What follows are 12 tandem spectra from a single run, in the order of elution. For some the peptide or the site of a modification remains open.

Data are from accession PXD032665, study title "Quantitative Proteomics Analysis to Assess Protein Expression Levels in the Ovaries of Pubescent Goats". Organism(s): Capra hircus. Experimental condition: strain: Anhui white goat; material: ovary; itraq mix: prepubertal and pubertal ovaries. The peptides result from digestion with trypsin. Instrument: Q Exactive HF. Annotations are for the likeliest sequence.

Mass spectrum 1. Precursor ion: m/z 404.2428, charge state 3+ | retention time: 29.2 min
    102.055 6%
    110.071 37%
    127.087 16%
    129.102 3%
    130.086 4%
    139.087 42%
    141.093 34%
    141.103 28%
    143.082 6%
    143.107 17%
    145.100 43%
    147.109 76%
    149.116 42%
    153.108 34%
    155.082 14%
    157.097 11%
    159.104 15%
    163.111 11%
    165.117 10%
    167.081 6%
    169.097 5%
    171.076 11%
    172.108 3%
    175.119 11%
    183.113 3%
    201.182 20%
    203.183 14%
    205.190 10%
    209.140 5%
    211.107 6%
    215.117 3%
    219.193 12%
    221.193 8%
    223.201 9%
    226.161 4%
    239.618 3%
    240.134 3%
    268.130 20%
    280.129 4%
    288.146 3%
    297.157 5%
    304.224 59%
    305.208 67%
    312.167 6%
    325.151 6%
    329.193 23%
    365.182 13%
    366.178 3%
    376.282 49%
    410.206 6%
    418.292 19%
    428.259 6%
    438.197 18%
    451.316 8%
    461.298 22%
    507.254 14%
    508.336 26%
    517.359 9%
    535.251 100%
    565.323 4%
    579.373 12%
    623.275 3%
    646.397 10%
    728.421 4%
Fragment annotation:
y(1)	175.12
y(3)	329.19
y(4)	428.26
y(5)	565.32
b(1)	418.29
b(2)	517.36
b(3)	646.40
y(2)-17	215.12
y(3)-17	312.17
immonium E	102.06
immonium H	110.07
intact tag	305.21
Proposed peptide: (itraq8)-LVEHVPGR
Assignment confidence: 90%
Close rivals: none
PTMs: an iTRAQ 8-plex tag on the N-terminus; Calculated mass: 1209.7137 Da; Precursor neutral mass: 1209.707 Da; Order not fixed by the main ion series: P6-G7

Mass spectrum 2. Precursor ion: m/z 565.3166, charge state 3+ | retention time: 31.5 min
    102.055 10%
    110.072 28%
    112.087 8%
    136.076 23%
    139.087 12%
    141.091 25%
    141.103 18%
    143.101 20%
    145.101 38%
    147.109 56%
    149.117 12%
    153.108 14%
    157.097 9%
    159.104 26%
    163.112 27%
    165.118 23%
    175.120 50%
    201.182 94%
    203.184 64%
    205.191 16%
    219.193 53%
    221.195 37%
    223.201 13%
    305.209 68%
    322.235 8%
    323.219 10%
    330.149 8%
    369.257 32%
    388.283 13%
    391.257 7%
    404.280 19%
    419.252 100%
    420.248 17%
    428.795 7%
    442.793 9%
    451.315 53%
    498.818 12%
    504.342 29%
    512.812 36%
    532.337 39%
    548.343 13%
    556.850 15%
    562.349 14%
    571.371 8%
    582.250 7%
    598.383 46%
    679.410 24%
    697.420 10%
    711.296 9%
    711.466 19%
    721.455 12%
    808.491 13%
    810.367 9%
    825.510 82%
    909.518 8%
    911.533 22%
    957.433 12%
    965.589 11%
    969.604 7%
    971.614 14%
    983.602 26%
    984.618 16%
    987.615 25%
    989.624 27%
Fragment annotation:
y(1)	175.12
y(4)	582.25
y(5)	711.30
y(6)	810.37
y(7)	957.43
b(1)^2	369.26
b(2)^2	442.79
b(4)^2	556.85
b(4)-17^2	548.34
immonium E	102.06
immonium R-17	112.09
immonium Y	136.08
Proposed peptide: (itraq8)-K(itraq8)FVEEYDR
Assignment confidence: 90%
Close rivals: none
PTMs: an iTRAQ 8-plex tag on the N-terminus and an iTRAQ 8-plex tag on K1; Calculated mass: 1692.9296 Da; Precursor neutral mass: 1692.928 Da; Order not fixed by the main ion series: E5-D7

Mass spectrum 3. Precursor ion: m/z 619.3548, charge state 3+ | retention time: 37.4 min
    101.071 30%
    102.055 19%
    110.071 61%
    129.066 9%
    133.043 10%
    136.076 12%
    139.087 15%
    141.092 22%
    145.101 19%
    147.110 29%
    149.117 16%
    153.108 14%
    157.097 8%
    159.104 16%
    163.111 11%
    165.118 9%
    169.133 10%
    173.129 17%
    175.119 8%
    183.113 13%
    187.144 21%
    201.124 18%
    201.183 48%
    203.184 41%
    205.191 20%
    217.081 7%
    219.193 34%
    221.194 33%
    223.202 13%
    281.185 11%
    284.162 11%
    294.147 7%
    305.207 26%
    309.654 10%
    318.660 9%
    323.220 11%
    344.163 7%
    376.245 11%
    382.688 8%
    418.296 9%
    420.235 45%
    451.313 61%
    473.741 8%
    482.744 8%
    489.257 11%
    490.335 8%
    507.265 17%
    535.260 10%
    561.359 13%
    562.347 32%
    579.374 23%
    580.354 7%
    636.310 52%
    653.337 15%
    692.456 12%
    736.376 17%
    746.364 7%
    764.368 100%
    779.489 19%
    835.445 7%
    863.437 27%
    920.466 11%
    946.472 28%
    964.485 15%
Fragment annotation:
y(1)	451.31
y(2)	579.37
y(3)	692.46
y(4)	779.49
b(1)	420.24
b(2)	507.27
b(3)	636.31
b(4)	764.37
b(5)	863.44
b(6)	964.49
y(2)-18	561.36
y(2)-17	562.35
b(2)-18	489.26
b(4)-18	746.36
b(6)-18	946.47
a(4)	736.38
a(5)	835.45
immonium Q	101.07
immonium E	102.06
Proposed peptide: (itraq8)-DSEQVTISLQK(itraq8)
Assignment confidence: 99%
Close rivals: none
PTMs: an iTRAQ 8-plex tag on the N-terminus and an iTRAQ 8-plex tag on K11; Calculated mass: 1855.0512 Da; Precursor neutral mass: 1855.043 Da; Order not fixed by the main ion series: none

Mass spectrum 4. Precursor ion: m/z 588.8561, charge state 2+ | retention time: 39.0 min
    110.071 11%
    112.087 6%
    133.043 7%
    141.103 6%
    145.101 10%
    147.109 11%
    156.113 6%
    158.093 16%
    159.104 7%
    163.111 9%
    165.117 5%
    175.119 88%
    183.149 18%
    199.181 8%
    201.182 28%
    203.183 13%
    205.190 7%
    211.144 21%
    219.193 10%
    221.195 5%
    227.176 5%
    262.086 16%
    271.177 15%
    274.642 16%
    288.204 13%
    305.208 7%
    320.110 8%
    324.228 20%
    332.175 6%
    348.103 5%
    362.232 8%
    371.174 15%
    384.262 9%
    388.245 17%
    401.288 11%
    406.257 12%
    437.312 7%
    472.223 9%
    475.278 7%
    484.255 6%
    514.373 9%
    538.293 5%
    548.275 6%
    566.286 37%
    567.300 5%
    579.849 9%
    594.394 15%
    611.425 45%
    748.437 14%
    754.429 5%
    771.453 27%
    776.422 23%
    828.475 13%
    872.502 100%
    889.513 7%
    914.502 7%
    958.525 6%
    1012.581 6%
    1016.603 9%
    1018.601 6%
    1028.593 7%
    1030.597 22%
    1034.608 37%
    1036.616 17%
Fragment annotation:
y(1)	175.12
y(2)	288.20
y(3)	401.29
y(4)	514.37
y(5)	611.43
y(6)	771.45
b(1)	406.26
b(2)	566.29
b(4)	776.42
b(5)	889.51
y(1)-17	158.09
y(2)-17	271.18
y(3)-17	384.26
y(5)-17	594.39
y(6)-17	754.43
b(2)-18	548.28
a(2)	538.29
a(4)	748.44
prec-18^2	579.85
internal PLL	324.23
internal C(cam)PL	371.17
internal PLLL	437.31
internal C(cam)PLL	484.26
immonium R-17	112.09
immonium C(cam)	133.04
Proposed peptide: (itraq8)-TC(cam)PLLLR
Assignment confidence: 99%
Close rivals: none
PTMs: an iTRAQ 8-plex tag on the N-terminus and carbamidomethylation on C2; Calculated mass: 1175.7003 Da; Precursor neutral mass: 1175.698 Da; Order not fixed by the main ion series: none

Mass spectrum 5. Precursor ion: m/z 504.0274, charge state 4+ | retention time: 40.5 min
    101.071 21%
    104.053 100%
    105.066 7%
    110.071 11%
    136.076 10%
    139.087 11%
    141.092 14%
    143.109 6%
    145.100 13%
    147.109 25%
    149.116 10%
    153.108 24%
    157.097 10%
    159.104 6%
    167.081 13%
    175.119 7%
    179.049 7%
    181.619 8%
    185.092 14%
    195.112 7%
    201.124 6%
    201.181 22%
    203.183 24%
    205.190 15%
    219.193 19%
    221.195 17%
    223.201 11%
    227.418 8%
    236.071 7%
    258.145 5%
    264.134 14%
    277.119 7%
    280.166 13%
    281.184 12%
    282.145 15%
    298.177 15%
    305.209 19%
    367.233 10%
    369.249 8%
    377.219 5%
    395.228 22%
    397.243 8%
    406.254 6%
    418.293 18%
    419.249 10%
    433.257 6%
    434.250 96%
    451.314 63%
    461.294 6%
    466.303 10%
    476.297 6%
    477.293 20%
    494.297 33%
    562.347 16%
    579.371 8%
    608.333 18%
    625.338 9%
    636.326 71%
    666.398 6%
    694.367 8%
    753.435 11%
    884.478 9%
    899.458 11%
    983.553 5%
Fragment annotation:
y(1)	451.31
y(2)	579.37
y(3)	666.40
y(4)	753.44
y(4)^2	377.22
y(5)	884.48
b(1)	434.25
b(3)	636.33
y(2)-17	562.35
b(6)-18	899.46
a(1)	406.25
a(2)	477.29
a(3)	608.33
internal PS-28	157.10
internal PS-18	167.08
internal PS	185.09
internal PP	195.11
internal PPSL	395.23
internal PSLV	397.24
immonium Q	101.07
immonium M	104.05
intact tag	305.21
Proposed peptide: (itraq8)-EAMPPSLVMSSQK(itraq8)
Assignment confidence: 99%
Close rivals: none
PTMs: an iTRAQ 8-plex tag on the N-terminus and an iTRAQ 8-plex tag on K13; Calculated mass: 2012.0896 Da; Precursor neutral mass: 2012.080 Da; Order not fixed by the main ion series: A2-M3, P4-V8

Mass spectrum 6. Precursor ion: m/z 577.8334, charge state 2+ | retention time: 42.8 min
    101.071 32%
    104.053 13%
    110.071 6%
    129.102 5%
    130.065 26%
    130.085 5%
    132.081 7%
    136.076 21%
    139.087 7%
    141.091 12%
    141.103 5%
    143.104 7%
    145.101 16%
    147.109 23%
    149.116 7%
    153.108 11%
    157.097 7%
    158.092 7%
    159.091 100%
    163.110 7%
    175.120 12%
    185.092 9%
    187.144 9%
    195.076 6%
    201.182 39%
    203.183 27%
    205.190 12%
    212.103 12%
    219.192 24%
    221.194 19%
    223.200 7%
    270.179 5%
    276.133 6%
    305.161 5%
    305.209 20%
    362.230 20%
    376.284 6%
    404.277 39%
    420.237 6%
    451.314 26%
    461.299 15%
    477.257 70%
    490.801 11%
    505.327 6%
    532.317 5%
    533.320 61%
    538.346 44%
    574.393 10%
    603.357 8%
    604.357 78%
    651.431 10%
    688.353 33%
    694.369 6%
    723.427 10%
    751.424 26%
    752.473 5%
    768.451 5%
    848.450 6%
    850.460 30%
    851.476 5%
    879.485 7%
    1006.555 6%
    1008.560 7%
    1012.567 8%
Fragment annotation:
y(1)	175.12
y(5)	694.37
b(1)	362.23
b(2)	461.30
b(3)	574.39
y(1)-17	158.09
y(2)-17	305.16
immonium Q	101.07
immonium M	104.05
Proposed peptide: (itraq8)-GVLMQFR
Assignment confidence: 80%
Close rivals: (itraq8)-VGIYGWR (prob. 10%)
More than one sequence is compatible with the scan.
Precursor neutral mass: 1153.652 Da
Apparently also in the isolation window: (itraq8)-VEAFQTTISK(itraq8), charge 3, m/z 578.01; its peaks: y(1) 451.31, b(2) 533.32, y(2) 538.35, b(3) 604.36, y(3) 651.43, b(4) 751.42, b(5) 879.49

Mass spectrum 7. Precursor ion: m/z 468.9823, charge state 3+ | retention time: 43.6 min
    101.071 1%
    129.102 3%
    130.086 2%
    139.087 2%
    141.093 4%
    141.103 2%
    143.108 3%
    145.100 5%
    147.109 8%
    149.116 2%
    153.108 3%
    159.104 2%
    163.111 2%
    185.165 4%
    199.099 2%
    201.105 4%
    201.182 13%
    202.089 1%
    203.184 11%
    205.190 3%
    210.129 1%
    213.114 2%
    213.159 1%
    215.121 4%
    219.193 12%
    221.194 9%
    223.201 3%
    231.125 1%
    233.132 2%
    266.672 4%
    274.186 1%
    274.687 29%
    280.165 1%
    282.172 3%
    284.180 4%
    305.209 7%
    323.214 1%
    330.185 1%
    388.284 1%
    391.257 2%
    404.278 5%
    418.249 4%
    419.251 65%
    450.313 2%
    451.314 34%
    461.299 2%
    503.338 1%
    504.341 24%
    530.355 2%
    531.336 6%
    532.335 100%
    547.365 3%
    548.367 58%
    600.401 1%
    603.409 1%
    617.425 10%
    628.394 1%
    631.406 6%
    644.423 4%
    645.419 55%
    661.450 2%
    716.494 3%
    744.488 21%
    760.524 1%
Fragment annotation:
y(1)	451.31
y(2)	548.37
y(2)^2	274.69
y(3)	661.45
y(4)	760.52
b(1)	419.25
b(2)	532.34
b(3)	645.42
b(4)	744.49
y(2)-18	530.36
y(2)-17	531.34
y(3)-17	644.42
b(3)-17	628.39
a(1)	391.26
a(2)	504.34
a(3)	617.43
a(4)	716.49
internal IV-28	185.17
internal IV	213.16
intact tag	305.21
Proposed peptide: (itraq8)-NLIVIPK(itraq8)
Assignment confidence: 99%
Close rivals: none
PTMs: an iTRAQ 8-plex tag on the N-terminus and an iTRAQ 8-plex tag on K7; Calculated mass: 1403.9325 Da; Precursor neutral mass: 1403.925 Da; Order not fixed by the main ion series: none

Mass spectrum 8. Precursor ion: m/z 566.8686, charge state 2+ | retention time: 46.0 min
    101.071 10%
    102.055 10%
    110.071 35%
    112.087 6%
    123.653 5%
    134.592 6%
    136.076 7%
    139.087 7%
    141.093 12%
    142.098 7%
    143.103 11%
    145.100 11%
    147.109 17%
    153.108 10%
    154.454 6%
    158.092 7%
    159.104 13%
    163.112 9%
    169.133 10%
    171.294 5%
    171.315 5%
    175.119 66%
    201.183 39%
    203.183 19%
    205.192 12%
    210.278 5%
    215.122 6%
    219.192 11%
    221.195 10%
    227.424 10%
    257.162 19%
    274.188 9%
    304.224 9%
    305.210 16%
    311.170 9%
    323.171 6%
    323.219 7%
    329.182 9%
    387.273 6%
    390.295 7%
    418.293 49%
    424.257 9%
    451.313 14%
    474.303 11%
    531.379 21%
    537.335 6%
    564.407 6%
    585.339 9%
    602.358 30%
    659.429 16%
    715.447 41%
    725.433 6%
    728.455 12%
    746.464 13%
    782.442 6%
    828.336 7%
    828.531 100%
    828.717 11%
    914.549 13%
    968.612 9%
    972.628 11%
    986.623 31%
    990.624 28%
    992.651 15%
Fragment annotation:
y(1)	175.12
y(2)	274.19
y(3)	387.27
y(4)	474.30
y(5)	602.36
y(6)	715.45
b(1)	418.29
b(2)	531.38
b(3)	659.43
b(4)	746.46
y(1)-17	158.09
y(2)-17	257.16
y(5)-17	585.34
b(4)-18	728.46
a(1)	390.30
internal IQS-18	311.17
internal IQS	329.18
immonium Q	101.07
immonium R-17	112.09
intact tag	305.21
Proposed peptide: (itraq8)-LIQSIVR
Assignment confidence: 98%
Close rivals: none
PTMs: an iTRAQ 8-plex tag on the N-terminus; Calculated mass: 1131.7282 Da; Precursor neutral mass: 1131.723 Da; Order not fixed by the main ion series: none

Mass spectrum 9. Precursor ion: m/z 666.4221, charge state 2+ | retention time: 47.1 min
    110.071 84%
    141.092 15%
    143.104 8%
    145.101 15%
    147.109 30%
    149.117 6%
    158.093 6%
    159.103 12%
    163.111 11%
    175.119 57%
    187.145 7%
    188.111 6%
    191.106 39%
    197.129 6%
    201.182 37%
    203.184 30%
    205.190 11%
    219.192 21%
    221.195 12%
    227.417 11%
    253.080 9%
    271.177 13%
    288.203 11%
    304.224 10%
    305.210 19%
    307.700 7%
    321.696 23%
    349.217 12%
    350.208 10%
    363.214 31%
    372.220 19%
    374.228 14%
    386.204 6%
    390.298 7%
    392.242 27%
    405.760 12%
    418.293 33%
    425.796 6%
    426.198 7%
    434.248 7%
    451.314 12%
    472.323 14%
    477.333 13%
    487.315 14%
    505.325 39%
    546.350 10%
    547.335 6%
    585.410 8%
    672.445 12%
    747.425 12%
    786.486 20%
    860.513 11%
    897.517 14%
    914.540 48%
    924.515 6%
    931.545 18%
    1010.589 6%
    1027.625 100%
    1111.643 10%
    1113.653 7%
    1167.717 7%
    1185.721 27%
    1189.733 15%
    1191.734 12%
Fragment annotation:
y(1)	175.12
y(2)	288.20
y(4)	472.32
y(5)	585.41
y(6)	672.45
y(7)	786.49
y(8)	914.54
b(1)	418.29
b(2)	546.35
b(4)	747.43
b(5)	860.51
b(6)	931.55
y(1)-17	158.09
y(2)-17	271.18
y(8)-17	897.52
b(7)-17	1027.63
a(1)	390.30
internal NSLA	386.20
intact tag	305.21
Proposed peptide: (itraq8)-LQNSLALIR
Assignment confidence: 90%
Close rivals: none
PTMs: an iTRAQ 8-plex tag on the N-terminus; Calculated mass: 1330.8239 Da; Precursor neutral mass: 1330.830 Da; Order not fixed by the main ion series: none

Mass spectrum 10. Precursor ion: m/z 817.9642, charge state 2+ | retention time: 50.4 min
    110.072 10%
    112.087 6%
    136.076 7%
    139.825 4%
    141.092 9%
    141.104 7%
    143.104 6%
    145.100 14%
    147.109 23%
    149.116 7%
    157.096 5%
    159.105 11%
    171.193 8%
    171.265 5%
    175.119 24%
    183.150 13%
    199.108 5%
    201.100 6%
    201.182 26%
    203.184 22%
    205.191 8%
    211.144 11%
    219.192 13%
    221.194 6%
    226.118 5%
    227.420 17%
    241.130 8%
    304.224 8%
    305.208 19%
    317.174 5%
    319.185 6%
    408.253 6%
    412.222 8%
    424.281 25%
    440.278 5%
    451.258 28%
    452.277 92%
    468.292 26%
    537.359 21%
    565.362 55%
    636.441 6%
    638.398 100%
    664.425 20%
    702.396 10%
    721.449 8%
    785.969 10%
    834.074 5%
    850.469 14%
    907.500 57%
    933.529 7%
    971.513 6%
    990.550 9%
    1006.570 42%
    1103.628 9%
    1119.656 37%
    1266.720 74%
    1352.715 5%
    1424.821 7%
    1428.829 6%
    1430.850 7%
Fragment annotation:
y(1)	175.12
y(6)	702.40
y(9)	971.51
b(1)	452.28
b(2)	565.36
b(3)	664.43
b(4)	721.45
b(6)	933.53
b(7)	990.55
b(8)	1103.63
y(4)-64	468.29
y(6)-64	638.40
y(8)-64	850.47
y(9)-64	907.50
a(1)	424.28
a(2)	537.36
a(3)	636.44
immonium R-17	112.09
intact tag	305.21
Proposed peptide: (itraq8)-FLVGPDGIPIM(ox)R
Assignment confidence: 99%
Close rivals: none
PTMs: an iTRAQ 8-plex tag on the N-terminus and oxidation on M11; Calculated mass: 1633.9169 Da; Precursor neutral mass: 1633.914 Da; Order not fixed by the main ion series: P5-D6, P9-M11

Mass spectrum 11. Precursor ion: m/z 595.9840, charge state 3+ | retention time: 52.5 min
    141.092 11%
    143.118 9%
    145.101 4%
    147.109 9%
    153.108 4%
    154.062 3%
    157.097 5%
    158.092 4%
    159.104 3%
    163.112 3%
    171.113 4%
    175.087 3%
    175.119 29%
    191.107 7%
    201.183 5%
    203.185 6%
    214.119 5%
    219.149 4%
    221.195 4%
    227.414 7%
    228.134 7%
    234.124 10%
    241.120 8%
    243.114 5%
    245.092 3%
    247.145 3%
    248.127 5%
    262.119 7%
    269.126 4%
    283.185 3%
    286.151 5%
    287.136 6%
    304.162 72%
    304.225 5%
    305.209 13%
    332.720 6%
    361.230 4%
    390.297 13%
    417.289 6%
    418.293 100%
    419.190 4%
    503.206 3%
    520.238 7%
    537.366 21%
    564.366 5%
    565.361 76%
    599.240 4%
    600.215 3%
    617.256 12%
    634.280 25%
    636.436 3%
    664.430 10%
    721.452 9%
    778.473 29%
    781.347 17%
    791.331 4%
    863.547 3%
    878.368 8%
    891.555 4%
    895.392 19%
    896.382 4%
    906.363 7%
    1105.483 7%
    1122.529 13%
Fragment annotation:
y(1)	175.12
y(2)	304.16
y(3)	419.19
y(4)	520.24
y(5)	634.28
y(6)	781.35
y(7)	895.39
y(10)	1122.53
b(1)	418.29
b(2)	565.36
b(3)	664.43
b(4)	721.45
b(5)	778.47
b(6)	891.56
y(1)-17	158.09
y(2)-18	286.15
y(2)-17	287.14
y(4)-17	503.21
y(5)-17	617.26
y(7)-17	878.37
y(10)-17	1105.48
a(1)	390.30
a(2)	537.37
a(3)	636.44
internal GL-28	143.12
internal VG	157.10
internal GL	171.11
internal VGG	214.12
internal FV-28	219.15
internal LN	228.13
internal NF-28	234.12
internal FV	247.15
internal NF	262.12
Proposed peptide: (itraq8)-LFVGGLNFNTDER
Assignment confidence: 99%
Close rivals: none
PTMs: an iTRAQ 8-plex tag on the N-terminus; Calculated mass: 1784.9364 Da; Precursor neutral mass: 1784.930 Da; Order not fixed by the main ion series: none

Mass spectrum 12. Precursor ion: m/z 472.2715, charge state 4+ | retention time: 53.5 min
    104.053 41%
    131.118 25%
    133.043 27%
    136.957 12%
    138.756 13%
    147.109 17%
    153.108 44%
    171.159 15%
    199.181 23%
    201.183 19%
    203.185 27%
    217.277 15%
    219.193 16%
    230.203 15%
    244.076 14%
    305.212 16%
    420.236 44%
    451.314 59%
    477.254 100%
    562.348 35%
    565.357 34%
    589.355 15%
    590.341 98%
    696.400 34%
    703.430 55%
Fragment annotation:
y(1)	451.31
y(2)	565.36
y(3)	696.40
b(1)	420.24
b(2)	477.25
b(3)	590.34
b(4)	703.43
a(3)	562.35
immonium M	104.05
immonium C(cam)	133.04
intact tag	305.21
Proposed peptide: (itraq8)-DGIILC(cam)TLMNK(itraq8)
Assignment confidence: 99%
Close rivals: none
PTMs: an iTRAQ 8-plex tag on the N-terminus, carbamidomethylation on C6 and an iTRAQ 8-plex tag on K11; Calculated mass: 1885.0626 Da; Precursor neutral mass: 1885.057 Da; Order not fixed by the main ion series: L5-L8